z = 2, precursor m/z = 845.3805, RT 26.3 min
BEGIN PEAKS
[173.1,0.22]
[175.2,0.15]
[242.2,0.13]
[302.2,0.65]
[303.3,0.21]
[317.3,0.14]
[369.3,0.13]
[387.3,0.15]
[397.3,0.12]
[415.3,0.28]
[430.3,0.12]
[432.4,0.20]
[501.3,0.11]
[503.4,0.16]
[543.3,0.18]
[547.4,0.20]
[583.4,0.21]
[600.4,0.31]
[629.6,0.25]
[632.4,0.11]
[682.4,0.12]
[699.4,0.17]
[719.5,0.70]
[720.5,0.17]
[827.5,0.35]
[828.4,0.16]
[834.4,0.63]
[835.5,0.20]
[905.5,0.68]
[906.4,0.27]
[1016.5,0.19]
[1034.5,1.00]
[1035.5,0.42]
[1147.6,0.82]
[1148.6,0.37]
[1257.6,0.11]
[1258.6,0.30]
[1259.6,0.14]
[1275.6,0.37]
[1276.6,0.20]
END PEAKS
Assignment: GDEIQIEAN(deam)GDDEKR (0.98)
PTMs: deamidation on N9
Chemical formula: C67H108N20O31
Calculated mass: 1688.7489 Da
Precursor error: -1.5 ppm
Share of listed intensity explained: 81%
Bond coverage: 12 of 14
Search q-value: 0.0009
Neutral mass: 1688.746 Da
Peak labels: y(1) (175.2); y(2) (303.3); y(3) (432.4); y(4) (547.4); y(6) (719.5); y(7) (834.4); y(8) (905.5); y(9) (1034.5); y(10) (1147.6); y(11) (1275.6); b(2) (173.1); b(3) (302.2); b(4) (415.3); b(5) (543.3); b(12) (1258.6); y(9)-H2O (1016.5); y(11)-H2O (1257.6); y(11)-H2O²⁺ (629.6); b(4)-H2O (397.3); a(4) (387.3); y(6) 13C (720.5); y(7) 13C (835.5); y(8) 13C (906.4); y(9) 13C (1035.5); y(10) 13C (1148.6); b(12) 13C (1259.6); y(11) 13C (1276.6)

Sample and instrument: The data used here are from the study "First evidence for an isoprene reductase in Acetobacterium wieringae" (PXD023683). Sample details: organism: enrichment culture (Acetobacterium wieringae and Comamonas sp.); material: cells; medium: H2/bicarbonate minimal medium; treatment: isoprene; time: 10 days. The digestion used trypsin. How were the spectra acquired? On Orbitrap Fusion Lumos, using HCD. MS2 resolution: low (0.5 m/z tolerance).